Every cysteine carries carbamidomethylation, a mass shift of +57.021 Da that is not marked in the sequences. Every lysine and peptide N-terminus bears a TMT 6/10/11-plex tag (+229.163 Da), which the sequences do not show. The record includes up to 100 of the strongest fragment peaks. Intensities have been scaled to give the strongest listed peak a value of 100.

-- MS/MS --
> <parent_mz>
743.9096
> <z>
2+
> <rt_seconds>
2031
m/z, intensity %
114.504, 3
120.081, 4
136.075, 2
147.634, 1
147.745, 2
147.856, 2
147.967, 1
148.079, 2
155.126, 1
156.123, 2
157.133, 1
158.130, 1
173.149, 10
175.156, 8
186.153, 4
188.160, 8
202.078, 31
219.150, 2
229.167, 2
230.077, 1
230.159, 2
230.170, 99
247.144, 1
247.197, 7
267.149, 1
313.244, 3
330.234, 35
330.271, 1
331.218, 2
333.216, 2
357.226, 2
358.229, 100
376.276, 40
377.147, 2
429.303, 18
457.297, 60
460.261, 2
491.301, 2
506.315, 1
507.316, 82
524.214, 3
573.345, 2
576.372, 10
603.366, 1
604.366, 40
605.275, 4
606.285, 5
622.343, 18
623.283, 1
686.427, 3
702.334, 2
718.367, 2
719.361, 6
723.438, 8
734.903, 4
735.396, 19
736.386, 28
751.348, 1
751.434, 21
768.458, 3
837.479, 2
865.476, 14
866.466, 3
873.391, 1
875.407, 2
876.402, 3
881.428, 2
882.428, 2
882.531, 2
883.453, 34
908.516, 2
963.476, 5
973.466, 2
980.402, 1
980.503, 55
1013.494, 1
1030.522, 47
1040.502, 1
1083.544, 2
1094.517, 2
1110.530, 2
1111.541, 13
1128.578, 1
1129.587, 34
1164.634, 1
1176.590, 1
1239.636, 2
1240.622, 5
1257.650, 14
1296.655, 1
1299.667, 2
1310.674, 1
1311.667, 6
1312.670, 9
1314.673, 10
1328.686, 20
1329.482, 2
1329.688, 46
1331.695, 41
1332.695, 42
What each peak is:
- y1, 376.276
- y2, 507.316
- y3, 622.343
- y4, 736.386
- y5, 883.453
- y6, 1030.522
- y7, 1129.587
- b1, 358.229
- b2, 457.297
- b3, 604.366
- b4, 751.434
- b5, 865.476
- b6, 980.503
- b7, 1111.541
- y4-NH3, 719.361
- y6-NH3, 1013.494
- b6-NH3, 963.476
- b7-NH3, 1094.517
- a1, 330.234
- a2, 429.303
- a3, 576.372
- a4, 723.438
- a5, 837.479
- a7, 1083.544
- precursor-H2O 2+, 734.903
- precursor-NH3 2+, 735.396
- int VF-CO, 219.150
- int ND, 230.077
- int VF, 247.144
- int FND, 377.147
- int FFND, 524.214
- Imm-F, 120.081
- cleaved tag, 230.170
Candidate: QVFFNDMK (very strong, 99%)
Modifications: only the fixed ones
Calculated monoisotopic mass: 1485.8056 Da
Precursor mass error: -0.6 ppm
Backbone bonds with an ion: 7 of 7
Precursor neutral mass: 1485.805 Da
Order not fixed by the main ion series: none

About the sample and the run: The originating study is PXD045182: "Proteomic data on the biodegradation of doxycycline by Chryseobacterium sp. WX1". Source organism: Chryseobacterium sp. P567. Sample details: strain: WX1; material: cells; time: 24 h; medium: doxycycline degradation medium. The digest was prepared with trypsin. Spectra were acquired by HCD fragmentation; the instrument was Orbitrap Exploris 480.